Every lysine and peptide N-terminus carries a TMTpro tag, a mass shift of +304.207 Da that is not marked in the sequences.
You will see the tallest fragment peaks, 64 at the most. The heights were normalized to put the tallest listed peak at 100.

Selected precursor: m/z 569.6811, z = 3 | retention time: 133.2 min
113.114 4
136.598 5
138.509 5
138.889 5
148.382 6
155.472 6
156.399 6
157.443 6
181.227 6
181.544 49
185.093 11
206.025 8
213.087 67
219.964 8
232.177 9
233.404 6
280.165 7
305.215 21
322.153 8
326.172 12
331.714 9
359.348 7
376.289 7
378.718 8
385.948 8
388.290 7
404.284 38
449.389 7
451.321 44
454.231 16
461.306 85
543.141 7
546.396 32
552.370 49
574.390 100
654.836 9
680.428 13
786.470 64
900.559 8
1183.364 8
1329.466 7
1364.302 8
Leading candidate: VGIPDLQQTK
Confidence: 99%
Lower-ranked matches: nothing close
Modifications: only the fixed ones
Theoretical neutral mass: 1706.0224 Da
Mass error: -0.5 ppm
Intensity explained: 71%
Backbone bonds with an ion: 7 of 9
Protein: SH3 and multiple ankyrin repeat domains protein 3 (Shank3, Q4ACU6)
Protein positions: 13-22
Taxon: Mus musculus
Annotated peaks:
113.114 4 unassigned
136.598 5 unassigned
138.509 5 unassigned
138.889 5 unassigned
148.382 6 unassigned
155.472 6 unassigned
156.399 6 unassigned
157.443 6 unassigned
181.227 6 unassigned
181.544 49 unassigned
185.093 11 int. PD-CO
206.025 8 unassigned
213.087 67 int. PD
219.964 8 unassigned
232.177 9 unassigned
233.404 6 unassigned
280.165 7 unassigned
305.215 21 cleaved tag
322.153 8 unassigned
326.172 12 int. IPD
331.714 9 y3-H2O(2+)
359.348 7 unassigned
376.289 7 a1
378.718 8 unassigned
385.948 8 unassigned
388.290 7 unassigned
404.284 38 b1
449.389 7 unassigned
451.321 44 y1
454.231 16 int. PDLQ
461.306 85 b2
543.141 7 unassigned
546.396 32 a3
552.370 49 y2
574.390 100 b3
654.836 9 unassigned
680.428 13 y3
786.470 64 b5
900.559 8 unassigned
1183.364 8 unassigned
1329.466 7 unassigned
1364.302 8 unassigned

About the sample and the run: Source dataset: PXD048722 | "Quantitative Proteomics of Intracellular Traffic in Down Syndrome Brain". The sample originates from Mus musculus. The study asks whether chronic fluoxetine treatment in young adulthood changes the synaptic proteome of the cerebral cortex in the Ts65Dn Down syndrome mouse model compared with euploid littermates. Male trisomic and euploid mice received fluoxetine or water from 28 to 88 days of age (4 per group), and synaptic fractions were compared by multiplexed quantitative proteomics. Sample details: strain: Ts65Dn x B6C3F1 offspring; material: cerebral cortex synaptic fraction; extract: Triton-insoluble synaptic fraction. Protease for the digest: trypsin. Analysis was carried out on Orbitrap Fusion.